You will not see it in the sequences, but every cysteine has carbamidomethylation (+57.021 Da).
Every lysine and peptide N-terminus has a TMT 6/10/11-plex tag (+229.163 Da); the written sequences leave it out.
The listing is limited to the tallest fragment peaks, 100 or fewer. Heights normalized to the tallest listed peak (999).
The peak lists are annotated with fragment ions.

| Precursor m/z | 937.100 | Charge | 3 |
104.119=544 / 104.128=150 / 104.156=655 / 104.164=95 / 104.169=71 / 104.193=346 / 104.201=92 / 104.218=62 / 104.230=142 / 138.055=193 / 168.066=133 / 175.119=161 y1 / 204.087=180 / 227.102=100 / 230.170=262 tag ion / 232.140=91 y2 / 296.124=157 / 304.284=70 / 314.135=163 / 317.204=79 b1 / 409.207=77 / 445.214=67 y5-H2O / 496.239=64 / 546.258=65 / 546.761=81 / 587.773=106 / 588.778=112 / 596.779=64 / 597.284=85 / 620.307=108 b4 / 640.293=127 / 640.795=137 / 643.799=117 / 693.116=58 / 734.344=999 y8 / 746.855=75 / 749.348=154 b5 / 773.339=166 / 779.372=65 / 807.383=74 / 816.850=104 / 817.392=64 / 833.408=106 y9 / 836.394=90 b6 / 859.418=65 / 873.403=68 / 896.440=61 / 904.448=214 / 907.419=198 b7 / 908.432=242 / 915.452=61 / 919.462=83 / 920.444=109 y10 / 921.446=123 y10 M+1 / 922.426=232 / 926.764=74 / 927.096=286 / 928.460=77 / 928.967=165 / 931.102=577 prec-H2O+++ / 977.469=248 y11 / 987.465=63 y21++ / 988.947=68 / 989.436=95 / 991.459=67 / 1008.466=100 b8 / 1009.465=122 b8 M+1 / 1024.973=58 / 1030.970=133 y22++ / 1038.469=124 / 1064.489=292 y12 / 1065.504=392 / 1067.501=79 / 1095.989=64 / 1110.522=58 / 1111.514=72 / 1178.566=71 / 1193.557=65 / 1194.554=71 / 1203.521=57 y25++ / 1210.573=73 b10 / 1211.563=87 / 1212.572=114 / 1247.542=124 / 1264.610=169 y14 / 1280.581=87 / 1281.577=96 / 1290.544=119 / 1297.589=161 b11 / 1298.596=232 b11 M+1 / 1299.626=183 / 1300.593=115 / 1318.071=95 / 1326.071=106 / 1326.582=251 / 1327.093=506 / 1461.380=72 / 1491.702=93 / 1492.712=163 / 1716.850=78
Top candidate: SSSEESATTTSPESISGSVPSSGSSGR, carrying a sodium ion in place of a proton (+21.982 Da) at an undetermined site (fairly high)
Protein's organism: Rattus norvegicus

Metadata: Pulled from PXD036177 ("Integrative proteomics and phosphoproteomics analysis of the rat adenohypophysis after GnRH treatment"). The sample under study is from Rattus norvegicus. Sample conditions: material: adenohypophysis; multiplexed conditions: negative control and GnRH (gonadorelin) treated. Digested with trypsin. These are HCD spectra acquired on Q Exactive HF.